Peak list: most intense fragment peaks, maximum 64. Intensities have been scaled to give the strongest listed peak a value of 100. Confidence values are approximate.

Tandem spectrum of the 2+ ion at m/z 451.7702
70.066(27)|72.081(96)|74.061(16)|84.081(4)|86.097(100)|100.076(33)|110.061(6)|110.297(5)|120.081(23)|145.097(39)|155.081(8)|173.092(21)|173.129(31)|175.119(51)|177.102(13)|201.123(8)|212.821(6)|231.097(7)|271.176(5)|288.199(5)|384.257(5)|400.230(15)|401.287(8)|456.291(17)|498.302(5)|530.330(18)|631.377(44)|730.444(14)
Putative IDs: {"ATVTELLR": "very strong, 99%"}
Calculated monoisotopic mass: 901.5233 Da
Bonds covered: 6 of 7
Peak identities:
70.066(27) <?>|72.081(96) <imm V>|74.061(16) <imm T>|84.081(4) <?>|86.097(100) <imm L/I>|100.076(33) <?>|110.061(6) <?>|110.297(5) <?>|120.081(23) <?>|145.097(39) <a(2)>|155.081(8) <b(2)-H2O>|173.092(21) <b(2)>|173.129(31) <int TV-CO>|175.119(51) <y(1)>|177.102(13) <?>|201.123(8) <int TV>|212.821(6) <?>|231.097(7) <int TE>|271.176(5) <y(2)-NH3>|288.199(5) <y(2)>|384.257(5) <y(3)-NH3>|400.230(15) <?>|401.287(8) <y(3)>|456.291(17) <?>|498.302(5) <?>|530.330(18) <y(4)>|631.377(44) <y(5)>|730.444(14) <y(6)>

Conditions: The sample was sourced from Microbacterium sp. LEw-1055. Recorded for this sample: strain: Viu22. The protease used was trypsin. Acquisition instrument: Q Exactive HF.